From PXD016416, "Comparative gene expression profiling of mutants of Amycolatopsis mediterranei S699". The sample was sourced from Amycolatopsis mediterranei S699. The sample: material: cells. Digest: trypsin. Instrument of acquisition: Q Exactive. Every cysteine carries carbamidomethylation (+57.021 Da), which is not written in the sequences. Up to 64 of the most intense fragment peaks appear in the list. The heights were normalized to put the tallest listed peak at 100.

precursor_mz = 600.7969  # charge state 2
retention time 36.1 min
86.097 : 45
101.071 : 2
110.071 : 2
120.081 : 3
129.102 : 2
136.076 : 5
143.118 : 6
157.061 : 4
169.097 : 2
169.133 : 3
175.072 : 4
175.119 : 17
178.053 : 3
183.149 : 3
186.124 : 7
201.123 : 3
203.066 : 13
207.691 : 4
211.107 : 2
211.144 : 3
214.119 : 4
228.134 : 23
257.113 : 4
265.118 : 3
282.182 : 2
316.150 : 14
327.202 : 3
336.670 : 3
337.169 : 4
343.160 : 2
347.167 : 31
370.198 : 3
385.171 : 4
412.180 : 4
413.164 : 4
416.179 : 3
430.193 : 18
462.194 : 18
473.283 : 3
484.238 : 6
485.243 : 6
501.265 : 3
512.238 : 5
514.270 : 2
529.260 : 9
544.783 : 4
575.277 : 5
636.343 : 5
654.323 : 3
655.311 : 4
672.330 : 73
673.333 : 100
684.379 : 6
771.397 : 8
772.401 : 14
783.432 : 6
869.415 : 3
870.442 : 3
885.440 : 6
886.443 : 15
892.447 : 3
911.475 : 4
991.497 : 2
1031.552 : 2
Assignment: SDLNVPLDGDR, 99%
Mods: none; Monoisotopic mass: 1199.5782 Da; Explained intensity: 56%; Backbone bonds with an ion: 8 of 10; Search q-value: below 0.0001; Taxon: Amycolatopsis mediterranei
Annotation: {"672.33": "y6", "86.10": "immonium L/I", "347.17": "y3", "228.13": "int LN", "462.19": "y4", "430.19": "b4", "175.12": "y1", "316.15": "b3", "203.07": "b2", "529.26": "b5", "771.40": "y7", "186.12": "int NV-CO", "885.44": "y8", "575.28": "y5", "512.24": "b5-NH3", "214.12": "int NV", "412.18": "b4-H2O", "175.07": "a2", "413.16": "b4-NH3", "183.15": "int PL-CO", "336.67": "y6++", "501.27": "a5", "211.14": "int PL", "327.20": "int LNV", "654.32": "y6-H2O", "343.16": "int DLN"}